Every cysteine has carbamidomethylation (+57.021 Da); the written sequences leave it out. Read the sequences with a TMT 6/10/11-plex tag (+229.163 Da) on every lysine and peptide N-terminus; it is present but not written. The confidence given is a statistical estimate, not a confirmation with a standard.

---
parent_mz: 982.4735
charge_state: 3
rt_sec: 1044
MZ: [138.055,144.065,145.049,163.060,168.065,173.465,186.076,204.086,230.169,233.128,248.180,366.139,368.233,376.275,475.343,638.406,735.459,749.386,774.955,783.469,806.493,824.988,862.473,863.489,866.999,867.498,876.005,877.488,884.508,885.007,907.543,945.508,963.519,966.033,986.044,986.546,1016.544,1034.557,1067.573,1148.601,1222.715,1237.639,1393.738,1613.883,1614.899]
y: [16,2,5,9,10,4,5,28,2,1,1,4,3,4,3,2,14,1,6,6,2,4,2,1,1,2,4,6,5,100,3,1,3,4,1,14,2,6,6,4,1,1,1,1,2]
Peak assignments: 885.01 (Y1^2+); 204.09 (HexNAc); 138.06 (HexNAc fragment); 986.55 (Y2^2+); 735.46 (y4); 168.07 (HexNAc-2H2O); 1067.57 (Y3^2+); 783.47 (Y0^2+); 186.08 (HexNAc-H2O); 376.28 (y1); 366.14 (HexHexNAc); 1148.60 (Y4^2+); 907.54 (y6); 368.23 (y4^2+); 475.34 (y2); 144.07 (HexNAc fragment); 806.49 (y5); 230.17 (cleaved tag); 638.41 (y3); 1222.72 (y9)
Possible peptides:
* N[+1378.4757]TTLTAPYVK at M+1 (90%)
Bonds covered: 7 of 9
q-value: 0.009
Protein match: 1,3-beta-glucanosyltransferase (CTHT_0035460, G0S6S8)
Stretches of unproven order: T2-L4

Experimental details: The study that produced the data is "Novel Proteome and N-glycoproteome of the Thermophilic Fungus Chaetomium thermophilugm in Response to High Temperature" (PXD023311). The sample originates from Thermochaetoides thermophila. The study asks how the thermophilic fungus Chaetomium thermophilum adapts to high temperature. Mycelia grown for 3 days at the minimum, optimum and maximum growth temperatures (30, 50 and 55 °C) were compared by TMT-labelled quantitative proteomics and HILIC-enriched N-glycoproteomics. Conditions of this sample: strain: CGMCC 3.17990; material: mycelium; medium: CCM medium; time: 3 days growth; temperature: 30, 50 and 55 °C mixed in one TMT set; fraction: 15. Digestion enzyme: trypsin. Mass spectrometer: Q Exactive Plus. Fragmentation method: HCD.